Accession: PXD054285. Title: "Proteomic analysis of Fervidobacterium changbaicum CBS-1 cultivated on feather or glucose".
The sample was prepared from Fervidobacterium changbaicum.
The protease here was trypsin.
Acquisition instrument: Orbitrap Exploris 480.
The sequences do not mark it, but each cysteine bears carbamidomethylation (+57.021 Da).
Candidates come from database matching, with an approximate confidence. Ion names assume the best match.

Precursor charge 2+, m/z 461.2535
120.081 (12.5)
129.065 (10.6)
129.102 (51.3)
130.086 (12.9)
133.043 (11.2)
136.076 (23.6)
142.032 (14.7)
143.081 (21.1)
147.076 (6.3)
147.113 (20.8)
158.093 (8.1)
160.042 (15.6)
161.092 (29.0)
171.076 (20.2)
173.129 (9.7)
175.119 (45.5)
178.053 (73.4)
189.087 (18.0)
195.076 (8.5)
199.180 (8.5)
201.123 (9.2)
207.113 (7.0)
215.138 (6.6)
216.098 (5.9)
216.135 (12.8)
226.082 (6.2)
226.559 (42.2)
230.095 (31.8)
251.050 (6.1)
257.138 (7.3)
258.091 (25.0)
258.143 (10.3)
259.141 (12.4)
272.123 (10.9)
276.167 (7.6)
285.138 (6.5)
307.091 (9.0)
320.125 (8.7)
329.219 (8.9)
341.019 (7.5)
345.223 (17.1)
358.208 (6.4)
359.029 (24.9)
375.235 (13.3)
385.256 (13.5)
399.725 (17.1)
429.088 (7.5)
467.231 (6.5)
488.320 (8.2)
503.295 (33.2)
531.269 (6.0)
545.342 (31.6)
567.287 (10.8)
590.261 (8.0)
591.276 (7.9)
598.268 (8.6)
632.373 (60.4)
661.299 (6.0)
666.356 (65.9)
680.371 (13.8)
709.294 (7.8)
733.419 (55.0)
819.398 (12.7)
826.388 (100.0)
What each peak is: y1-NH3 158.093, a2 161.092, b2-H2O 171.076, y1 175.119, b2 189.087, internal SGL 258.143, y2-NH3 259.141, b3-H2O 272.123, y2 276.167, y3-NH3 358.208, y3 375.235, y4 488.320, y5 545.342, y6 632.373, y7 733.419
Shortlist:
* STTSGLVTR (prob. 99%)
Modified residues: none; Explained intensity: 28%; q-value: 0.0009; Taxon: Fervidobacterium changbaicum